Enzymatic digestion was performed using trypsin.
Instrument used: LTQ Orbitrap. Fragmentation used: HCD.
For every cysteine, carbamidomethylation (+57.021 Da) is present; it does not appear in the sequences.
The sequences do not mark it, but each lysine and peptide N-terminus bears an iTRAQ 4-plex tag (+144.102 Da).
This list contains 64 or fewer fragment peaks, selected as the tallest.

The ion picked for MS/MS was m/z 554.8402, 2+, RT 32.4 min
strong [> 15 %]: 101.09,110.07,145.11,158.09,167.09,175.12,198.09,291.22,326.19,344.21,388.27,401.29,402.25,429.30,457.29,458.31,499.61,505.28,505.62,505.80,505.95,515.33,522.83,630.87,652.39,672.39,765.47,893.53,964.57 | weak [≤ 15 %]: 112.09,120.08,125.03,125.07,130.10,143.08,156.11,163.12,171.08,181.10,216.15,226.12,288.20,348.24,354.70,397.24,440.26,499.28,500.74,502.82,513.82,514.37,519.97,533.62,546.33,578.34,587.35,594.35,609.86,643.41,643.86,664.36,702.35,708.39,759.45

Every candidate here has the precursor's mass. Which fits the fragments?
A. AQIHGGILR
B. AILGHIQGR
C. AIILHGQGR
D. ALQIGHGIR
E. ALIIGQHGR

Which one? A, AQIHGGILR. Series b and y, matched ions: 15 for A, 3 for B, 3 for C, 6 for D and 3 for E.

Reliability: 0.99
Identified fragments: 652.39 (y6) | 515.33 (y5) | 344.21 (b2) | 457.29 (b3) | 458.31 (y4) | 175.12 (y1) | 110.07 (immonium H) | 765.47 (y7) | 145.11 (intact tag) | 429.30 (a3) | 893.53 (y8) | 401.29 (y3) | 158.09 (y1-NH3) | 326.19 (b5^2+) | 354.70 (b6^2+) | 216.15 (b1) | 288.20 (y2) | 546.33 (precursor-NH3^2+) | 440.26 (b3-NH3) | 112.09 (immonium R-NH3) | 594.35 (b4) | 708.39 (b6)